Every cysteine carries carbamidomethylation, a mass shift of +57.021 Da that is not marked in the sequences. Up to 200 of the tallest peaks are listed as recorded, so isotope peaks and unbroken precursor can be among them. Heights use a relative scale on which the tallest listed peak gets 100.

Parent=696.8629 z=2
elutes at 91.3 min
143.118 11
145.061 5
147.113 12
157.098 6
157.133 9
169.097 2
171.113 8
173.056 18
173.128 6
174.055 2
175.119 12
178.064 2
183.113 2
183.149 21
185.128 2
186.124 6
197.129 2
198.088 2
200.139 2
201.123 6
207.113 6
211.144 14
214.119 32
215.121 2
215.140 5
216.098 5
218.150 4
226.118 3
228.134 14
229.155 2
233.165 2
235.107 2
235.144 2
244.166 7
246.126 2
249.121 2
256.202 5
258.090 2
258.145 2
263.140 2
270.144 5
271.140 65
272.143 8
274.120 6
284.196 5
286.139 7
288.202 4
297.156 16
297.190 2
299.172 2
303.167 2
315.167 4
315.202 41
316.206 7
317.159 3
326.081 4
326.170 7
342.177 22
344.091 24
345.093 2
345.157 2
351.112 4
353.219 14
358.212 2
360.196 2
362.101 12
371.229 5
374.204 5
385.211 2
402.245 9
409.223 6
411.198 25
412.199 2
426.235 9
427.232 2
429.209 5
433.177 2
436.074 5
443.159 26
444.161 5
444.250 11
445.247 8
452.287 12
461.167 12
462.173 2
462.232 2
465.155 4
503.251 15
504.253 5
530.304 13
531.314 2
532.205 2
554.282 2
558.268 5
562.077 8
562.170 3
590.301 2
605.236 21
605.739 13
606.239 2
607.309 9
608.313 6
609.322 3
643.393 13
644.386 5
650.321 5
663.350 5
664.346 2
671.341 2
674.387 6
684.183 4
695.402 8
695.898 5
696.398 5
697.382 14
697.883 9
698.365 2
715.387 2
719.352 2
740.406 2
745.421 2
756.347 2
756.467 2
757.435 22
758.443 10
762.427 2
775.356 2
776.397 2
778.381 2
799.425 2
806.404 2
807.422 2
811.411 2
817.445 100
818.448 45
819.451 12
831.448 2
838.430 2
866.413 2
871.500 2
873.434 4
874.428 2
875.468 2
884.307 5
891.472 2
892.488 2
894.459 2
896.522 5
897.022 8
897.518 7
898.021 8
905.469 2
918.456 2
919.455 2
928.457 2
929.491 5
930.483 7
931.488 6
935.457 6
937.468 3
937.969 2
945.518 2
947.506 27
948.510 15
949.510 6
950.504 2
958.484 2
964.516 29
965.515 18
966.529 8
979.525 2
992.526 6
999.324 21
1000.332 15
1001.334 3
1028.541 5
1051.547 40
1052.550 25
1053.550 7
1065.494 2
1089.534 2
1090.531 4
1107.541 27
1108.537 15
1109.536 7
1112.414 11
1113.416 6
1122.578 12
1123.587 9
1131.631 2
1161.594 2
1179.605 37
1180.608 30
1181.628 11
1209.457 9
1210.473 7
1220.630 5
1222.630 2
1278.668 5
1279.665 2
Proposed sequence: [Carbamyl]-AVGASFPLYEPAK [0.99]
Mods: carbamylation on the N-terminus | Formula: C65H97N15O19 | Monoisotopic mass: 1391.7085 Da | Intensity explained: 48% | Protein: Proliferation marker protein Ki-67 (MKI67, P46013) | Neutral mass: 1391.711 Da | Order taken from the database: P7-L8
Marked peaks: y1 147.113 | internal VG 157.098 | internal PA 169.097 | internal PL-CO 183.149 | a2 186.124 | internal GAS-H2O 198.088 | y2-H2O 200.139 | y2-NH3 201.123 | internal SF-CO 207.113 | internal PL 211.144 | b2 214.119 | b2 13C 215.121 | internal GAS 216.098 | y2 218.150 | internal VGA 228.134 | internal SF 235.107 | b3 271.140 | b3 13C 272.143 | y3-H2O 297.190 | internal VGAS 315.167 | y3 315.202 | y3 13C 316.206 | b4 342.177 | internal FPL 358.212 | y7^2+ 409.223 | b5-H2O 411.198 | b5-H2O 13C 412.199 | y4-H2O 426.235 | b5 429.209 | y4 444.250 | internal SFPL 445.247 | internal PLYE 503.251 | internal PLYE 13C 504.253 | b6-H2O 558.268 | y11^2+ 590.301 | y5 607.309 | y5 13C 608.313 | internal PLYEPA 671.341 | y7 817.445 | y7 13C 818.448 | y7 13C2 819.451 | y8 964.516 | y8 13C 965.515 | y9 1051.547 | y9 13C 1052.550 | y9 13C2 1053.550 | y10 1122.578 | y10 13C 1123.587 | y11-H2O 1161.594 | y11 1179.605 | y11 13C 1180.608 | y12 1278.668 | y12 13C 1279.665

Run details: This sample is of Homo sapiens origin. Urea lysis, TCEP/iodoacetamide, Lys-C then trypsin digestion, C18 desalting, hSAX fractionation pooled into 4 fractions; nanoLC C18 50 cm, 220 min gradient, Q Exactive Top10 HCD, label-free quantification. The sample: strain: NB4; material: cells; medium: RPMI-1640; method: label-free nanoLC-MS/MS, Q Exactive, Top10 HCD. The peptides result from digestion with trypsin. MS2 fragmentation method: HCD.